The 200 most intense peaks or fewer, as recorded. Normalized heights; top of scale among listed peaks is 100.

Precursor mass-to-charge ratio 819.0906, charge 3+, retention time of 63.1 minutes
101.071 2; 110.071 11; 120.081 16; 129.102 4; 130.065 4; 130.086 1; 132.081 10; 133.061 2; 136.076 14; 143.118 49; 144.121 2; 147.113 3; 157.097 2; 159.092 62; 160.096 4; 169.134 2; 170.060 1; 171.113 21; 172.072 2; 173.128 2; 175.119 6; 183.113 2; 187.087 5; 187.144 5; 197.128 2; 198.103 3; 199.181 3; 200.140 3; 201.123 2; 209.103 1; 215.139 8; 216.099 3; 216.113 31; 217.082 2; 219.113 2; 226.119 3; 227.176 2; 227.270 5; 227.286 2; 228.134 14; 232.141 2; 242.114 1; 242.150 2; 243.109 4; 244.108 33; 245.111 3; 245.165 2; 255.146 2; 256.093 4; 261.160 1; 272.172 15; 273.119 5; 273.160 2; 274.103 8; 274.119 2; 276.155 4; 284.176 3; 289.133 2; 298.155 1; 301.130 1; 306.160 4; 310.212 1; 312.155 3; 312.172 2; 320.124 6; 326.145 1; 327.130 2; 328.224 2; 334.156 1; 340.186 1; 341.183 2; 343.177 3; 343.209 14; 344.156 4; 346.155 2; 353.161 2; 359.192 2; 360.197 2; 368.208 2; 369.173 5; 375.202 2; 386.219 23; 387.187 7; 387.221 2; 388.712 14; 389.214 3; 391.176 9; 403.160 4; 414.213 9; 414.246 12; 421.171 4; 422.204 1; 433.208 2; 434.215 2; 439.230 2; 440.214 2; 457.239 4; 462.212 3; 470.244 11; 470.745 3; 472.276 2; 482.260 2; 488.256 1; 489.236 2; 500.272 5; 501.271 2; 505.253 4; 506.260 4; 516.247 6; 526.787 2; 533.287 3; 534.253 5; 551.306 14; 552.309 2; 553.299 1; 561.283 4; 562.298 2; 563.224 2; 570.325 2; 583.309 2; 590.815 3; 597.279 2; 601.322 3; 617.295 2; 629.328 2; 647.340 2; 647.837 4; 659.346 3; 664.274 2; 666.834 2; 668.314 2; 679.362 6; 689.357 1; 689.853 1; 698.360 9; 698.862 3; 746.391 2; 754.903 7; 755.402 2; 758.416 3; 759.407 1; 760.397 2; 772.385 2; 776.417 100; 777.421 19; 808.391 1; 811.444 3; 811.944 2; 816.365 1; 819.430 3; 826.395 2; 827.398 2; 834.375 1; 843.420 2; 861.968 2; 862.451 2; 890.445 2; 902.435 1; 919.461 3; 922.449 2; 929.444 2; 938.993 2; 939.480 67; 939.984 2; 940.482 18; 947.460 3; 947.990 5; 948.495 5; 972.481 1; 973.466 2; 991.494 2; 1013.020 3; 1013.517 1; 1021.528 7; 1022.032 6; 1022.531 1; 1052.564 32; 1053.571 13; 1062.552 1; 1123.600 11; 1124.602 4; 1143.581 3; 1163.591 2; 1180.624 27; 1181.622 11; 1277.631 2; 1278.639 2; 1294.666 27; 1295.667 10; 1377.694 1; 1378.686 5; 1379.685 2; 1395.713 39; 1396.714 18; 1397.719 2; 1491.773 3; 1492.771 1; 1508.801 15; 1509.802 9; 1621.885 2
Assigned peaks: 101.071: Q immonium, 110.071: H immonium, 120.081: F immonium, 129.102: internal VG-CO, 136.076: Y immonium, 143.118: a2+, 144.121: a2+ isotope, 157.097: internal VG, 159.092: W immonium, 160.096: W immonium isotope, 171.113: b2+, 172.072: internal NG, 175.119: y1+, 187.144: internal TL-CO, 197.128: internal TL-H2O, 199.181: internal LL-CO, 200.140: a3+, 209.103: internal HA, 215.139: internal TL, 216.099: internal TN, 216.113: internal GW-CO, 217.082: internal DT, 226.119: internal PQ, 227.176: internal LL, 228.134: b3+, 242.150: internal GAI, 243.109: internal NGA, 244.108: internal GW, 245.111: internal GW isotope, 255.146: y2-NH3+, 256.093: internal GDT-H2O, 272.172: y2+, 273.119: internal TNG, 274.103: internal GDT, 276.155: y5++, 306.160: internal WF-CO, 310.212: internal TLL-H2O, 320.124: internal FGD, 328.224: internal TLL, 334.156: internal WF, 340.186: y6++, 343.177: internal VGW, 343.209: y3+, 344.156: internal TNGA, 386.219: a4+, 387.187: internal GDTL, 387.221: a4+ isotope, 388.712: y7++, 389.214: y7++ isotope, 391.176: internal GWF, 414.213: b4+, 414.246: y4+, 421.171: internal FGDT, 434.215: internal PQHA, 470.244: y8++, 470.745: y8++ isotope, 505.253: internal PQHAA, 526.787: y9++, 533.287: a5+, 551.306: y5+, 552.309: y5+ isotope, 561.283: b5+, 590.815: y11++, 647.837: y12++, 679.362: y6+, 689.357: y13-H2O++, 689.853: y13-NH3++, 698.360: y13++, 698.862: y13++ isotope, 746.391: y14-NH3++, 754.903: y14++, 755.402: y14++ isotope, 776.417: y7+, 777.421: y7+ isotope, 811.444: y15++, 811.944: y15++ isotope, 816.365: b8-H2O+, 834.375: b8+, 861.968: y16++, 919.461: a9+, 922.449: y8-NH3+, 929.444: b9-H2O+, 938.993: y18-H2O++, 939.480: y8+, 940.482: y8+ isotope, 947.460: b9+, 947.990: y18++, 948.495: y18++ isotope, 1013.020: y19-NH3++, 1013.517: y19-NH3++ isotope, 1052.564: y9+, 1053.571: y9+ isotope, 1123.600: y10+, 1124.602: y10+ isotope, 1143.581: b11-H2O+, 1163.591: y11-NH3+, 1180.624: y11+, 1181.622: y11+ isotope, 1277.631: y12-NH3+, 1278.639: y12-NH3+ isotope, 1294.666: y12+, 1295.667: y12+ isotope, 1377.694: y13-H2O+, 1378.686: y13-NH3+, 1379.685: y13-NH3+ isotope, 1395.713: y13+, 1396.714: y13+ isotope, 1397.719: y13+ 2nd isotope, 1491.773: y14-NH3+, 1492.771: y14-NH3+ isotope, 1508.801: y14+, 1509.802: y14+ isotope, 1621.885: y15+
Top hit: AVGWFGDTLLTNGAIYPQHAAPR (confidence 0.99)
Elemental formula: C113H167N31O31
Calculated monoisotopic mass: 2454.2444 Da
Matched intensity: 83%
Bond coverage: 20 of 22
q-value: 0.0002
Measured neutral mass: 2454.250 Da
Specificity: one end was not made by the enzyme
Residues the ladder does not order: A1-V2, G6-D7

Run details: The enzyme used for digestion was trypsin. Ions fragmented via HCD.